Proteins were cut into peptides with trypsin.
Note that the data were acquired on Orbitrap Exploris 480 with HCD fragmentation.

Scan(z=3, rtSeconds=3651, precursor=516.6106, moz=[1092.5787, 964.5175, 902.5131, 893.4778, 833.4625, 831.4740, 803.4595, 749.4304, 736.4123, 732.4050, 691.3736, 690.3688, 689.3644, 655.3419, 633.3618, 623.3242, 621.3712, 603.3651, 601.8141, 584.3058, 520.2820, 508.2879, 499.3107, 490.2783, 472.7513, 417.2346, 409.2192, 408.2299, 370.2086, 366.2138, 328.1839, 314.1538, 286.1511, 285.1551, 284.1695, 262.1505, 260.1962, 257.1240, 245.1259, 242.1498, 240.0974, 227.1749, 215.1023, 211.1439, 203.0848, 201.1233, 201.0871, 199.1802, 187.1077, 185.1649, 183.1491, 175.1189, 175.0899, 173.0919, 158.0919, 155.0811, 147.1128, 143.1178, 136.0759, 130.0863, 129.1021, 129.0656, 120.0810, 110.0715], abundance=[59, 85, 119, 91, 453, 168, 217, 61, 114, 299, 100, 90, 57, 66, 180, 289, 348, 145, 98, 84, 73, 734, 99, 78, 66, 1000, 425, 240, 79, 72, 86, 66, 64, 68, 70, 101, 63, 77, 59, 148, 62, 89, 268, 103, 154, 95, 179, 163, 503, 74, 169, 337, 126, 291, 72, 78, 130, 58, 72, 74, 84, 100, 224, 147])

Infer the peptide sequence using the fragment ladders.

Precursor m/z 516.6106 at 3+ works out to 1546.810 Da neutral mass.

The y series is read from the C-terminus and starts from water plus a proton (19.018):
y1 175.1189: +156.1011 = R
y2 262.1505: +87.0316 = S
y3 409.2192: +147.0687 = F
y4 508.2879: +99.0687 = V
y5 621.3712: +113.0833 = L/I
y6 749.4304: +128.0592 = Q
y8 893.4778: +144.0474 = possibly G + S (order not shown)
y9 964.5175: +71.0397 = A
y10 1092.5787: +128.0612 = Q
The whole peptide (MH+) lies 455.24 above the last y ion, matching a gap, left open

b-ion ladder, read starting at the N-terminus, from a single proton (1.007):
b2 215.1023: +214.0950 = possibly D + V (order not shown)
b3 328.1839: +113.0816 = L/I
b5 584.3058: +256.1219 = possibly Q + Q
b6 655.3419: +71.0361 = A

Joining the ladders at b 328.1839 and y 1092.5787: 128.06 = Q

The steps fix [gap 214.0950]LQQA[gap 144.0474]QLVFSR, where a mass stands for residues that they leave open. Leu and Ile weigh the same, so both are written L.

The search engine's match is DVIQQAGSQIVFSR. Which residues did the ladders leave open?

214.0950: DV, 214.095 by calculation
144.0474: GS, 144.053 by calculation
The whole peptide comes to 1546.810 Da, against 1546.810 measured.

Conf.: firm
Ion assignments: imm(F) at 120.08; int. AG at 129.07; y1-NH3 at 158.09; y1 at 175.12; a2 at 187.11; b2 at 215.10; int. IQ at 242.15; y2-NH3 at 245.13; int. QQ at 257.12; y2 at 262.15; b3 at 328.18; y6-H2O++ at 366.21; int. IQQ at 370.21; y3 at 409.22; y4-H2O at 490.28; y4 at 508.29; b5 at 584.31; y11-H2O++ at 601.81; y5-H2O at 603.37; y5 at 621.37; b6 at 655.34; y6-NH3 at 732.41; y6 at 749.43; y8 at 893.48; y9 at 964.52; y10 at 1092.58